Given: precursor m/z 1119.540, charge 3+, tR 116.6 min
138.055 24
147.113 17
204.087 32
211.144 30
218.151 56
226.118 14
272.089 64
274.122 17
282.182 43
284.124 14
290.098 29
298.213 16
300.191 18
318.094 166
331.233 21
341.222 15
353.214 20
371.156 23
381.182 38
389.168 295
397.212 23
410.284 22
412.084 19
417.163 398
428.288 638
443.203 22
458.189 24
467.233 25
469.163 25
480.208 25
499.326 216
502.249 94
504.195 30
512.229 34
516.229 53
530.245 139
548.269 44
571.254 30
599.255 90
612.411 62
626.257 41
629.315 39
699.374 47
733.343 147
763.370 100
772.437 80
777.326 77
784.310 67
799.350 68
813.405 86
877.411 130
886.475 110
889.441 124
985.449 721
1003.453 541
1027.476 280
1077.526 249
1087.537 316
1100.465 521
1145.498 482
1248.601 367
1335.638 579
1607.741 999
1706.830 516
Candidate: VMGVNNDQYKSSDVIVSNASC[Carbamidomethyl]TTNC[Carbamidomethyl]LAPLAK
Est. probability: 90%
Close rivals: -
Mods: carbamidomethylation on C21 and carbamidomethylation on C25 | Elemental formula: C139H230N40O50S3 | Calculated mass: 3355.5847 Da | Bond coverage: 12 of 30 | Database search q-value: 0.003 | Cleavage: one end was not made by the enzyme | Residues the ladder does not order: V1-I15, S17-A19, C21-T23
Annotated peaks:
- y1+, 147.113
- y2+, 218.151
- internal SSD-H2O, 272.089
- internal LAP, 282.182
- internal SSD, 290.098
- internal IVS, 300.191
- y3+, 331.233
- internal SSDV, 389.168
- y4+, 428.288
- y5+, 499.326
- y6+, 612.411
- y7+, 772.437
- y8+, 886.475
- y11+, 1248.601
- y12+, 1335.638
- y15+, 1607.741
- y16+, 1706.830

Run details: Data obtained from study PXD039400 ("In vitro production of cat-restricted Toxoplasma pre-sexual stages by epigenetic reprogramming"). The study's record names Homo sapiens and Toxoplasma gondii RH. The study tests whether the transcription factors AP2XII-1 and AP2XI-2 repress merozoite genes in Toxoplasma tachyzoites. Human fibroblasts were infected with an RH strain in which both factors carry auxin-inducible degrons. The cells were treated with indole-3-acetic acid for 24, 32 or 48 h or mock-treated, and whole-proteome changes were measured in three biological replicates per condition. Conditions of this sample: strain: RH AP2XII-1 mAID / AP2XI-2 mAID; material: infected human foreskin fibroblast cells; genotype: AP2XII-1 and AP2XI-2 conditional double knockdown (auxin-inducible degron); treatment: indole-3-acetic acid (AP2 depletion); time: 48 h; medium: DMEM with 10% fetal bovine serum. The proteins underwent trypsin digestion. These spectra were measured on Q Exactive HF.